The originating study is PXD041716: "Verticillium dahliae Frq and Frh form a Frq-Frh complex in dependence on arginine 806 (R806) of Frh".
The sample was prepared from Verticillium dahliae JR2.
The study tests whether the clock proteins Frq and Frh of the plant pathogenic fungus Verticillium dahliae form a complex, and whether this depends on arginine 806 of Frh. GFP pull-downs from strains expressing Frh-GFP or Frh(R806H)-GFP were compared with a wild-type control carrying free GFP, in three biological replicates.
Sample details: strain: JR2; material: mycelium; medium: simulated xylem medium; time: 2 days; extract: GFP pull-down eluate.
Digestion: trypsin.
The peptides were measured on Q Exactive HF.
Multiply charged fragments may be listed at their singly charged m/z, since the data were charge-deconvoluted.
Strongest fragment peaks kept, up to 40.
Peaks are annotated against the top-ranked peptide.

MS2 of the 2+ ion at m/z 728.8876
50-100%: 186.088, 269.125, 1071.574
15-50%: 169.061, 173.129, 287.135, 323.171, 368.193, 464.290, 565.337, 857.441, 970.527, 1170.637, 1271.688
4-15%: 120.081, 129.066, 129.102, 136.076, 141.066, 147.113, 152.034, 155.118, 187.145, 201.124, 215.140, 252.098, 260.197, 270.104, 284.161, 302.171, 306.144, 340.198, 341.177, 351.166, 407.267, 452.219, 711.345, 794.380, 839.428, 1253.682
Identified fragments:
147.113 → y1+ +K
260.197 → y2+ +L
407.267 → y3+ +F
464.290 → y4+ +G
565.337 → y5+ +T
857.441 → y7+ +EY
970.527 → y8+ +I
1071.574 → y9+ +T
1170.637 → y10+ +V
1271.688 → y11+ +T
186.088 → b2+ +GQ
287.135 → b3+ +T
129.102 → y1-H2O+
839.428 → y7-H2O+
1253.682 → y11-H2O+
169.061 → b2-NH3+
269.125 → b3-H2O+
368.193 → b4-H2O+
173.129 → TV-CO internal
187.145 → TI-CO internal
201.124 → TV internal
215.140 → TI internal
284.161 → TVT-H2O internal
302.171 → TVT internal
306.144 → TGF internal
120.081 → F immonium
136.076 → Y immonium
Possible identities:
#1 GQTVTIEYTGFLK 0.99
PTMs: none
Theoretical neutral mass: 1455.7609 Da
Precursor error: -0.2 ppm
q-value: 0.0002
Neutral mass: 1455.761 Da
Residues whose order the peaks leave open: G1-Q2, E7-Y8